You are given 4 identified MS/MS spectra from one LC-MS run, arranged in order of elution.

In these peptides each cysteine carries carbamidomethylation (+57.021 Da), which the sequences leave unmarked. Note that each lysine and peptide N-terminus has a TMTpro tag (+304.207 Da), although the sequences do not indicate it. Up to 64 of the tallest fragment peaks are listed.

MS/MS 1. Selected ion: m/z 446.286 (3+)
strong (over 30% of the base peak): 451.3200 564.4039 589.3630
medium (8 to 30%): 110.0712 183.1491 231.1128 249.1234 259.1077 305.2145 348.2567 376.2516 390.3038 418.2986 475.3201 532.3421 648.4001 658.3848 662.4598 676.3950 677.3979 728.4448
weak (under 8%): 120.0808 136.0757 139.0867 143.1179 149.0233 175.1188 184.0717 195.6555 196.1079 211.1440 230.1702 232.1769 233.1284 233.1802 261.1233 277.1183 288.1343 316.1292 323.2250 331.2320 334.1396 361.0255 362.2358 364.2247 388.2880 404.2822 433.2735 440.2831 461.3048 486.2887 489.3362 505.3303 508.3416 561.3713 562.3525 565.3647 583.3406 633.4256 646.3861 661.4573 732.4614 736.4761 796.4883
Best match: IGGGSPIK
How sure: high, 98%
Other candidates: -
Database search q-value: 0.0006
Peaks accounted for: 451.3200 -> y1, 564.4039 -> y2, 661.4573 -> y3, 331.2320 -> y3++, 418.2986 -> b1, 475.3201 -> b2, 532.3421 -> b3, 589.3630 -> b4, 676.3950 -> b5, 658.3848 -> b5-H2O, 390.3038 -> a1, 561.3713 -> a4, 648.4001 -> a5, 440.2831 -> parent-H2O+++, 183.1491 -> internal-PI-CO, 211.1440 -> internal-PI, 305.2145 -> tag ion

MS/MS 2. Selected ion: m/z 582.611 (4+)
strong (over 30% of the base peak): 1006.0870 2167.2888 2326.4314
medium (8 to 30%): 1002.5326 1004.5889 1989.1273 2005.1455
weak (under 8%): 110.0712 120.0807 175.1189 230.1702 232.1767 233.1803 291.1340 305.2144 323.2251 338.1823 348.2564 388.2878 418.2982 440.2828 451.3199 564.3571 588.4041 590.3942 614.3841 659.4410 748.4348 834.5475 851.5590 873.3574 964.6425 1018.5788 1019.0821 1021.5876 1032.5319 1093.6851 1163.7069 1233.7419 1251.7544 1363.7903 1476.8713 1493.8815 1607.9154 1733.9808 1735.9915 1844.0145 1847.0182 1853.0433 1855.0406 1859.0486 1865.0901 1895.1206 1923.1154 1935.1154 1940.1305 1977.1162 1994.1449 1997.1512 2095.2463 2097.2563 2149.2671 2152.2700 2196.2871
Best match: NKLEASIENLRK
How sure: fairly high, 90%
Other candidates: -
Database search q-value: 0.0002; Protein: IQ motif containing GTPase activating protein 2 (Iqgap2, A0A8I6AM38); Protein's organism: Rattus norvegicus
Peaks accounted for: 451.3199 -> y1, 834.5475 -> y4, 1163.7069 -> y7, 1363.7903 -> y9, 1476.8713 -> y10, 851.5590 -> b2, 964.6425 -> b3, 1093.6851 -> b4, 1251.7544 -> b6, 1493.8815 -> b8, 1607.9154 -> b9, 590.3942 -> y2-NH3, 1233.7419 -> b6-H2O, 305.2144 -> tag ion

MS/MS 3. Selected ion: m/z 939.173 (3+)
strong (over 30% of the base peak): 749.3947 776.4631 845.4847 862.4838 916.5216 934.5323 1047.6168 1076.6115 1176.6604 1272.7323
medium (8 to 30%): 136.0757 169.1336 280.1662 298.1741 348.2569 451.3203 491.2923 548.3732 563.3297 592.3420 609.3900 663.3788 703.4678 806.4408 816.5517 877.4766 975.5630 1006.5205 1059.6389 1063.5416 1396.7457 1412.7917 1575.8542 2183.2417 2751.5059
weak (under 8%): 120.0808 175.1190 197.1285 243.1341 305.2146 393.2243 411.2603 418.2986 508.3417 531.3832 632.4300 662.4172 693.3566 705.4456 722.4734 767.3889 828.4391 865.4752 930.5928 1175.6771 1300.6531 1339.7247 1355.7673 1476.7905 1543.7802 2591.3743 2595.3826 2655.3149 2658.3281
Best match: WTAISALEYGM[Oxidation]PVTLIGEAVFAR
How sure: high, 99%
Other candidates: -
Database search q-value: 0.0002
Peaks accounted for: 175.1190 -> y1, 393.2243 -> y3, 563.3297 -> y5, 749.3947 -> y7, 862.4838 -> y8, 975.5630 -> y9, 1076.6115 -> y10, 1175.6771 -> y11, 1272.7323 -> y12, 1476.7905 -> y14, 491.2923 -> b1, 592.3420 -> b2, 663.3788 -> b3, 776.4631 -> b4, 934.5323 -> b6, 1047.6168 -> b7, 1176.6604 -> b8, 1339.7247 -> b9, 1396.7457 -> b10, 1543.7802 -> b11, 1355.7673 -> y13-CH4SO, 1412.7917 -> y14-CH4SO, 1575.8542 -> y15-CH4SO, 845.4847 -> b5-H2O, 916.5216 -> b6-H2O, 169.1336 -> internal-PV-CO, 197.1285 -> internal-PV, 243.1341 -> internal-LE, 280.1662 -> internal-PVT-H2O, 298.1741 -> internal-PVT, 411.2603 -> internal-PVTL, 120.0808 -> F immonium, 136.0757 -> Y immonium, 305.2146 -> tag ion

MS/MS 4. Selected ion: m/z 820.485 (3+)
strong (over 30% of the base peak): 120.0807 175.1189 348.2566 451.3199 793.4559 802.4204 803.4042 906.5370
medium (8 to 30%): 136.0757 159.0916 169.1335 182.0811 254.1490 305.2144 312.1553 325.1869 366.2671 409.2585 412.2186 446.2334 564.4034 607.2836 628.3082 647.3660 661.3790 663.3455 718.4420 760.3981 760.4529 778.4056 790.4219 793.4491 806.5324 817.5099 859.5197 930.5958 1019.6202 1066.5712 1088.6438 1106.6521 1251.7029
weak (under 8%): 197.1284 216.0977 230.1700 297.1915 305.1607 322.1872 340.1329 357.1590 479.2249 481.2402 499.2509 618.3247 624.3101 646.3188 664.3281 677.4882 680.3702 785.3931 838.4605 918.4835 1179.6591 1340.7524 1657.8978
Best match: NNFLIISYAEAIEILK
How sure: high, 99%
Other candidates: -
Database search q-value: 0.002
Peaks accounted for: 451.3199 -> y1, 564.4034 -> y2, 677.4882 -> y3, 806.5324 -> y4, 680.3702 -> b3, 793.4559 -> b4, 906.5370 -> b5, 1019.6202 -> b6, 1106.6521 -> b7, 1340.7524 -> b9, 663.3455 -> b3-NH3, 1088.6438 -> b7-H2O, 1251.7029 -> b8-H2O, 120.0807 -> F immonium, 136.0757 -> Y immonium, 305.2144 -> tag ion

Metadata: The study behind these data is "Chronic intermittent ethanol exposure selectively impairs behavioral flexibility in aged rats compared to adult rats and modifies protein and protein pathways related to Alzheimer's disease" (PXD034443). The sample was obtained from Rattus norvegicus. The sample: material: hippocampus; time: aged (70 weeks old at start); tmt mix: ethanol gavage and water gavage rats; fraction: 14. The peptides come from proteins digested with trypsin. Note that the instrument was Q Exactive HF.